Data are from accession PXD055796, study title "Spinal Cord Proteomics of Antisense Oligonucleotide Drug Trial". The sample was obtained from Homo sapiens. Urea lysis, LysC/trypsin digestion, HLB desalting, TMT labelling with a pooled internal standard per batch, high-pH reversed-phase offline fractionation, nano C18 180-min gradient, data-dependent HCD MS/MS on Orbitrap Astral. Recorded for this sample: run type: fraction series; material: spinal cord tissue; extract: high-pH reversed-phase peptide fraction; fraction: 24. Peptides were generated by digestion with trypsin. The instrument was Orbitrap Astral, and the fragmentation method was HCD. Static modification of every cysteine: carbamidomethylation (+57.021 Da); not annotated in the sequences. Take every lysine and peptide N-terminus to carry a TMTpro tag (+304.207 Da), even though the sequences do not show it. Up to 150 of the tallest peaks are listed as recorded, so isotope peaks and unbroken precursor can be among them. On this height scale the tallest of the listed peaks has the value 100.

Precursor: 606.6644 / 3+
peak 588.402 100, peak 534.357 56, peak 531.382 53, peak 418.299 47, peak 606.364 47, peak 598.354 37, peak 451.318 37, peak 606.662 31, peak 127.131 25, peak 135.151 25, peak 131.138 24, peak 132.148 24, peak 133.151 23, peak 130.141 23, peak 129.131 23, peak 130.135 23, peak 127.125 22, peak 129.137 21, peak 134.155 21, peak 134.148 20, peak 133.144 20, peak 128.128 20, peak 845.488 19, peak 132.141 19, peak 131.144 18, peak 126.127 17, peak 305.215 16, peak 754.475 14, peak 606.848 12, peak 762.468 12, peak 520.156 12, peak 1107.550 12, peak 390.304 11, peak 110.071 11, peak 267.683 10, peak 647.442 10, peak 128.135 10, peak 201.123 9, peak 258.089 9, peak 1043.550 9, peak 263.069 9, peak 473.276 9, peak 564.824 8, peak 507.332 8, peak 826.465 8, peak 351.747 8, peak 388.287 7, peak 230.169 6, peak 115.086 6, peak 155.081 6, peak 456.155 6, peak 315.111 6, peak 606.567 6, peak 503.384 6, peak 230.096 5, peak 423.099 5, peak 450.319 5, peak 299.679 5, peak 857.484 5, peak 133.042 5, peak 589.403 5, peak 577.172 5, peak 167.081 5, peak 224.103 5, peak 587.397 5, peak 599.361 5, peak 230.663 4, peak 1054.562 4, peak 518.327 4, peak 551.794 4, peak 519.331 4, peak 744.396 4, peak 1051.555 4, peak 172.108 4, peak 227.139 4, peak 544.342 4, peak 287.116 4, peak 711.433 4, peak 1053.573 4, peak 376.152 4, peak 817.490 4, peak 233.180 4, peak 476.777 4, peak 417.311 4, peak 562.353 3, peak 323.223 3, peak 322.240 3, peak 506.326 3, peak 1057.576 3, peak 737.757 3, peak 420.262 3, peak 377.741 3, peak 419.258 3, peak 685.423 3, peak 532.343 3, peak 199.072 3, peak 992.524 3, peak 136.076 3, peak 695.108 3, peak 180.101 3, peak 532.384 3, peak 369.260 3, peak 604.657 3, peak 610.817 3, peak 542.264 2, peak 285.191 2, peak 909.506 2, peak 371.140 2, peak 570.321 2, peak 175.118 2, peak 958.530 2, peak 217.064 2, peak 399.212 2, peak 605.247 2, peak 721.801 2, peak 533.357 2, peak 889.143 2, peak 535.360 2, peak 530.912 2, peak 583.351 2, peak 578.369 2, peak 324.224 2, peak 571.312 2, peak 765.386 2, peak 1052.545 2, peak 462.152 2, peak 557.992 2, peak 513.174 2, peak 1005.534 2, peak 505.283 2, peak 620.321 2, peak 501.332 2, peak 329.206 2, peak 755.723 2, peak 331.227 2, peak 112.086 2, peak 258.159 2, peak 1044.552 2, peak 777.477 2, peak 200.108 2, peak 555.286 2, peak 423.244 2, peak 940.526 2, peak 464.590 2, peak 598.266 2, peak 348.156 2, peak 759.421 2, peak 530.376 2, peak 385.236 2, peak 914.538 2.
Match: LLGPCM(ox)DIM(ox)K (confidence 99%)
Modifications: oxidation on M6 and oxidation on M9; Share of listed intensity explained: 71%; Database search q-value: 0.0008; Species: Homo sapiens; Measured neutral mass: 1816.971 Da
Annotated peaks: 126.127 tag reporter, 127.125 tag reporter, 127.131 tag reporter, 128.128 tag reporter, 128.135 tag reporter, 129.131 tag reporter, 129.137 tag reporter, 130.135 tag reporter, 130.141 tag reporter, 131.138 tag reporter, 131.144 tag reporter, 132.141 tag reporter, 132.148 tag reporter, 133.042 imm(C(cam)), 133.144 tag reporter, 133.151 tag reporter, 134.148 tag reporter, 134.155 tag reporter, 135.151 tag reporter, 155.081 internal GP, 230.096 internal PC-CO, 258.089 internal PC, 263.069 internal M(ox)D, 267.683 y2-CH4SO^2, 299.679 y2^2, 305.215 intact tag, 315.111 internal GPC, 376.152 internal M(ox)DI, 390.304 a1, 418.299 b1, 423.099 internal CM(ox)D, 451.318 y1, 503.384 a2, 520.156 internal PCM(ox)D, 531.382 b2, 532.384 b2 iso1, 534.357 y2-CH4SO, 535.360 y2-CH4SO iso1, 588.402 b3, 589.403 b3 iso1, 598.354 y2, 599.361 y2 iso1, 606.662 parent^3, 647.442 y3-CH4SO, 711.433 y3, 762.468 y4-CH4SO, 817.490 a5, 826.465 y4, 845.488 b5, 909.506 y5-CH4SO, 992.524 b6, 1043.550 b7-CH4SO, 1044.552 b7-CH4SO iso1, 1107.550 b7